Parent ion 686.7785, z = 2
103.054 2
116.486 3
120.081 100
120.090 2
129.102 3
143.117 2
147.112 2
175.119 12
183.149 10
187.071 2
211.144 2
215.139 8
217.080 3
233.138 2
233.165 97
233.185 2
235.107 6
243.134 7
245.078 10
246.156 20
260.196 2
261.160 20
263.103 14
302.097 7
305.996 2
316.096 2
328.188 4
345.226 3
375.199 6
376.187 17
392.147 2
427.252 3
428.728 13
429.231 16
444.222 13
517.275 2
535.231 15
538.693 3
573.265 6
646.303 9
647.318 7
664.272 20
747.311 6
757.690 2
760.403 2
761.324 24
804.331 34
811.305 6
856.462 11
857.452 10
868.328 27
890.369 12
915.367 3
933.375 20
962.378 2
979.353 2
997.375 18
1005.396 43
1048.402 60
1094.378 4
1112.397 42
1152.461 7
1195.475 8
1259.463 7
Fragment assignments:
120.081 immonium F
175.119 y1
187.071 int EG
217.080 int DE-CO
233.165 a2
235.107 int FD-CO
245.078 int DE
246.156 y2
261.160 b2
263.103 int FD
302.097 int DEG
375.199 y3
376.187 b3
392.147 int FDE
535.231 y4
664.272 y5
747.311 y6-CH4SO
804.331 y7-CH4SO
811.305 y6
868.328 y7
933.375 y8-CH4SO
979.353 y8-H2O
997.375 y8
1048.402 y9-CH4SO
1094.378 y9-H2O
1112.397 y9
1195.475 y10-CH4SO
1259.463 y10
Assignment: LFDEGM[+15.9949]EC[+57.0215]EAR (0.99)
PTMs: oxidation on M6 and carbamidomethylation on C8
Formula: C55H85N15O22S2
Theoretical neutral mass: 1371.5435 Da
Error: -0.8 ppm
Matched intensity: 71%
Bonds covered: 10 of 10
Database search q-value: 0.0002
From protein: Uncharacterized protein (CD630_15810, Q186D6)
Position in protein: 124-134
Taxon: Clostridioides difficile

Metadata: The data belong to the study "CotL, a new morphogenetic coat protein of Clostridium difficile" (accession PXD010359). Sample species: Clostridioides difficile 630. Experimental condition: strain: 630; material: spores; extract: total spore proteins, urea 8 M. The protease used was trypsin. Spectra were recorded on Q Exactive HF using HCD fragmentation.